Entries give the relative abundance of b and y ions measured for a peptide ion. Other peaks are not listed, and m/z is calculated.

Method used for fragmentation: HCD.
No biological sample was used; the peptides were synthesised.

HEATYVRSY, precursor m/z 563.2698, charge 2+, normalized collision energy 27
182.0812, 20 <y1>;
267.1088, 669 <b2>;
269.1132, 20 <y2>;
338.1459, 80 <b3>;
425.2143, 40 <y3>;
429.2169, 60 <b7 2+>;
439.1936, 30 <b4>;
472.7329, 40 <b8 2+>;
524.2827, 50 <y4>;
602.2569, 30 <b5>;
687.3461, 90 <y5>;
701.3253, 20 <b6>;
788.3937, 220 <y6>;
859.4308, 999 <y7>;
988.4734, 589 <y8>

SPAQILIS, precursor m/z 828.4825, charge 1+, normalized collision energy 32
185.0921, 90 <b2>;
219.1339, 40 <y2>;
256.1292, 140 <b3>;
384.1878, 999 <b4>;
497.2718, 729 <b5>;
610.3559, 490 <b6>;
723.4399, 80 <b7>

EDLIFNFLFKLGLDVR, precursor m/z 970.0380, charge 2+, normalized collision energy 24
175.1190, 143 <y1>;
274.1874, 999 <y2>;
358.1609, 285 <b3>;
559.3198, 285 <y5>;
672.4039, 285 <y6>;
734.9192, 428 <y12 2+>;
791.4612, 285 <y13 2+>;
800.4988, 143 <y7>;
848.0032, 571 <y14 2+>;
1060.6514, 285 <y9>;
1207.7197, 143 <y10>;
1321.7627, 285 <y11>;
1380.7562, 143 <b11>;
1468.8311, 285 <y12>;
1665.8887, 714 <b14>

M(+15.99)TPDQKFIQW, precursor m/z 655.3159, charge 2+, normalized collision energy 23
205.0972, 353 <y1>;
249.0903, 953 <b2>;
333.1557, 415 <y2>;
432.6996, 15 <b7 2+>;
446.2398, 46 <y3>;
461.1701, 31 <b4>;
489.2417, 61 <b8 2+>;
531.2744, 615 <y8 2+>;
553.2710, 553 <b9 2+>;
581.7982, 31 <y9 2+>;
589.2286, 61 <b5>;
593.3082, 15 <y4>;
717.3236, 31 <b6>;
721.4032, 46 <y5>;
849.4617, 61 <y6>;
864.3920, 92 <b7>;
964.4887, 31 <y7>;
977.4761, 461 <b8>;
1061.5415, 999 <y8>;
1105.5347, 261 <b9>;
1162.5891, 15 <y9>

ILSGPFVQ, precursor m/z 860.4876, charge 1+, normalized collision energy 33
147.0764, 214 <y1>;
227.1754, 131 <b2>;
246.1448, 678 <y2>;
490.2660, 999 <y4>;
547.2875, 392 <y5>;
615.3501, 202 <b6>;
634.3195, 190 <y6>;
714.4185, 285 <b7>

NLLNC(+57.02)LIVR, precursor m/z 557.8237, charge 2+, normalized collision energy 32
175.1190, 150 <y1>;
228.1343, 519 <b2>;
274.1874, 120 <y2>;
330.6967, 10 <y5 2+>;
341.2183, 230 <b3>;
387.2714, 130 <y3>;
387.7182, 20 <y6 2+>;
444.2602, 20 <y7 2+>;
455.2613, 20 <b4>;
500.3555, 120 <y4>;
660.3862, 240 <y5>;
774.4291, 919 <y6>;
887.5131, 999 <y7>;
1000.5972, 10 <y8>

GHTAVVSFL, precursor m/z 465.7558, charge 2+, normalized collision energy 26
132.1019, 943 <y1>;
195.0876, 111 <b2>;
279.1703, 749 <y2>;
283.1583, 42 <b6 2+>;
296.1353, 97 <b3>;
326.6743, 69 <b7 2+>;
366.2024, 69 <y3>;
367.1725, 194 <b4>;
400.2085, 28 <b8 2+>;
465.2708, 139 <y4>;
466.2408, 624 <b5>;
565.3093, 569 <b6>;
652.3413, 999 <b7>;
799.4097, 500 <b8>

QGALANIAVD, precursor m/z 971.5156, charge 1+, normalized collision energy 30
186.0873, 526 <b2>;
257.1244, 999 <b3>;
370.2085, 920 <b4>;
441.2456, 605 <b5>;
555.2885, 683 <b6>;
668.3726, 368 <b7>;
739.4097, 552 <b8>

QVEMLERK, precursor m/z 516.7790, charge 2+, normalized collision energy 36
147.1128, 70 <y1>;
228.1343, 80 <b2>;
273.1739, 10 <y4 2+>;
303.2139, 230 <y2>;
338.6942, 50 <y5 2+>;
357.1768, 40 <b3>;
403.2155, 40 <y6 2+>;
432.2565, 280 <y3>;
443.7262, 400 <b7 2+>;
452.7497, 10 <y7 2+>;
545.3406, 519 <y4>;
676.3810, 559 <y5>;
805.4236, 999 <y6>;
886.4451, 10 <b7>;
904.4921, 120 <y7>